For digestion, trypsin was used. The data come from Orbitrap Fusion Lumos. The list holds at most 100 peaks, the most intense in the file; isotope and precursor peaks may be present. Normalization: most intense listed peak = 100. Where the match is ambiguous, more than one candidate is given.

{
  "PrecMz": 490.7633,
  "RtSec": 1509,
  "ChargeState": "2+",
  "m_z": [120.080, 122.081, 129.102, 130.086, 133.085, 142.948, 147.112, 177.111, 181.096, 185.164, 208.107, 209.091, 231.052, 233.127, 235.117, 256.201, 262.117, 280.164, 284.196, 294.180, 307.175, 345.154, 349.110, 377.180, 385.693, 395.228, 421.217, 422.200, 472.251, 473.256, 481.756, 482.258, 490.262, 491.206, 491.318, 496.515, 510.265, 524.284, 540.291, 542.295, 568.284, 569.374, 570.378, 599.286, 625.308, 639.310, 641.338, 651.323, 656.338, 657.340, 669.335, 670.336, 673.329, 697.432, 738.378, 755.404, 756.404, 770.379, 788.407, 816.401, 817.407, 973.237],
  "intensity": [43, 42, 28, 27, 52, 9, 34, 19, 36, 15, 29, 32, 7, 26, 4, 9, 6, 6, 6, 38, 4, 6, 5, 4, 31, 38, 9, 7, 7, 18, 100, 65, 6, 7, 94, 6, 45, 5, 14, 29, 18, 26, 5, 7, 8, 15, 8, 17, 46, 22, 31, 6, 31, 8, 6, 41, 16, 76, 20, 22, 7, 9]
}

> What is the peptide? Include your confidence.
1. QPVNFTFK (firm)

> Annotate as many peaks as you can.
ion	m/z
Imm-F	120.080
y1-H2O	129.102
y1-NH3	130.086
y1	147.112
b2-H2O	208.107
b2-NH3	209.091
NF internal	262.117
y2	294.180
b3-H2O	307.175
y3	395.228
b4-H2O	421.217
b4-NH3	422.200
parent-H2O²⁺	481.756
parent-H2O²⁺ M+1	482.258
y4-H2O	524.284
y4	542.295
b5-H2O	568.284
y5-NH3	639.310
y5	656.338
y5 M+1	657.340
b6-H2O	669.335
b6-H2O M+1	670.336
y6-NH3	738.378
y6	755.404
y6 M+1	756.404
b7-H2O	816.401
b7-H2O M+1	817.407

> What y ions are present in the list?
y1, y2, y3, y4, y5 and y6.